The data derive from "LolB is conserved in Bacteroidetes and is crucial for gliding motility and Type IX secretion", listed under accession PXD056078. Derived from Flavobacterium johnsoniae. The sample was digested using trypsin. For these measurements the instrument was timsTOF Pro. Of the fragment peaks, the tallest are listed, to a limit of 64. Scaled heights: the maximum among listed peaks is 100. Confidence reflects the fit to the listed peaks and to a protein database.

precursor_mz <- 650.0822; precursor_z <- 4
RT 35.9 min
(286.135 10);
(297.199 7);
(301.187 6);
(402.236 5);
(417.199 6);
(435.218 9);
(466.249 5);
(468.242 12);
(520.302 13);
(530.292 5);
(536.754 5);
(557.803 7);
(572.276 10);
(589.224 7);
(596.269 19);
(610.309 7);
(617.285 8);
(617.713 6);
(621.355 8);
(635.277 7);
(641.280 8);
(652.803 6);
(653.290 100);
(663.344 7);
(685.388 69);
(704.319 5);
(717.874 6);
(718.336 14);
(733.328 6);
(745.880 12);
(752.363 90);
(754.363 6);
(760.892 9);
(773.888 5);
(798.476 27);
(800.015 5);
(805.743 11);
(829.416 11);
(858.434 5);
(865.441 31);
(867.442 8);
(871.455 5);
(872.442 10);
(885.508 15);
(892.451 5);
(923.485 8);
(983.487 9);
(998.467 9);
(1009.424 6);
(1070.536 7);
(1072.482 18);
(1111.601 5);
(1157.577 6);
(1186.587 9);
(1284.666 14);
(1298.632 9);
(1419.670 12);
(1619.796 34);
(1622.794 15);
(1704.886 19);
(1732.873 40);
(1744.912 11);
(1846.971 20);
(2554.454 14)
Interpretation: LASYIDQAKKDADAEIIVGGNYDK, 90%
Molecular formula: C114H181N29O40 | Monoisotopic mass: 2596.3021 Da | Order not fixed by the main ion series: L1-D6, Q7-A14, G20-K24
Peaks accounted for:
- 530.292: b5-H2O
- 596.269: y5
- 635.277: y6-H2O
- 653.290: y6
- 663.344: b6
- 745.880: b14 2+
- 752.363: y7
- 858.434: b16-NH3 2+
- 865.441: y8
- 923.485: b17 2+
- 1619.796: b15
- 1704.886: a16
- 1732.873: b16